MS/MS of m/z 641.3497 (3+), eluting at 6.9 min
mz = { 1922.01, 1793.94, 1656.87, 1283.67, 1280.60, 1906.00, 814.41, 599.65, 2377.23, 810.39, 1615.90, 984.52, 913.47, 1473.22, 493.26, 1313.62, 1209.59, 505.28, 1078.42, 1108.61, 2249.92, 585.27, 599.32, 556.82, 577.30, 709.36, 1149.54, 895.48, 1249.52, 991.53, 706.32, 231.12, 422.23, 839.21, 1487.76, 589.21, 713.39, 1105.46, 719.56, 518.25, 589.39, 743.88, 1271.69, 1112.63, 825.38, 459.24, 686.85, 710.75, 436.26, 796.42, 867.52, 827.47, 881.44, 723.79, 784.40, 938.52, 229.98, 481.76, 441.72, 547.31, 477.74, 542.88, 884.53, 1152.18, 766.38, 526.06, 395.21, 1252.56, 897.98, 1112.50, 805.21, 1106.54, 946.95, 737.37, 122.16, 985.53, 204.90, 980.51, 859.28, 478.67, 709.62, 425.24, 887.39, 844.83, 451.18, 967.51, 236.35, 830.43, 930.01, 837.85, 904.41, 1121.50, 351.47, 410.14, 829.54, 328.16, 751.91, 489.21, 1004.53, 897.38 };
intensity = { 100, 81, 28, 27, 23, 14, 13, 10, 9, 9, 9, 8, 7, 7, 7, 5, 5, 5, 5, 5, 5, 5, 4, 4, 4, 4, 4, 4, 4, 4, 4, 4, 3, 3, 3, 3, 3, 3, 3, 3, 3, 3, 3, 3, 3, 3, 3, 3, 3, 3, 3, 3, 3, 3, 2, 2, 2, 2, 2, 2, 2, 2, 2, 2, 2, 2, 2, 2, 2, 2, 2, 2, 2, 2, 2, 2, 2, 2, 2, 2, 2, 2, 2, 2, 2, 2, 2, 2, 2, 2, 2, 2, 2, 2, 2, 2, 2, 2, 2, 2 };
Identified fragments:
y_4: 422.23
b_4: 436.26
b_10 2+: 505.28
y_10 2+: 556.82
b_7: 709.36
y_6: 713.39
y_14 2+: 743.88
y_7-H2O: 796.42
y_8-H2O: 895.48
b_9: 938.52
y_9-NH3: 967.51
y_9: 984.52
b_10-H2O: 991.53
b_11: 1108.61
y_10: 1112.63
y_16: 1656.87
y_17: 1793.94
Potential peptides:
- KHAVSEGTKAVTKYTSSK (confidence 99%)
Intensity explained: 28%
Bonds covered: 10 of 17
Residues the ladder does not order: A3-V4, S5-G7, K13-Y14, T15-K18

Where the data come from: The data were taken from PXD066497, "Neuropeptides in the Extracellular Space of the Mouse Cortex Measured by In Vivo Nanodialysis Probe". Sample from Mus musculus. Neuropeptides in the extracellular space of mouse primary somatosensory cortex were sampled in vivo with a membrane-free silicon nanodialysis probe and analysed by LC-MS (DDA-PASEF discovery, PRM-PASEF targeted). Somatosensory cortex tissue extracts were analysed by DDA to build a spectral library and to compare peptides with local mRNA expression. No protease was used to prepare these peptides. Run on timsTOF Pro.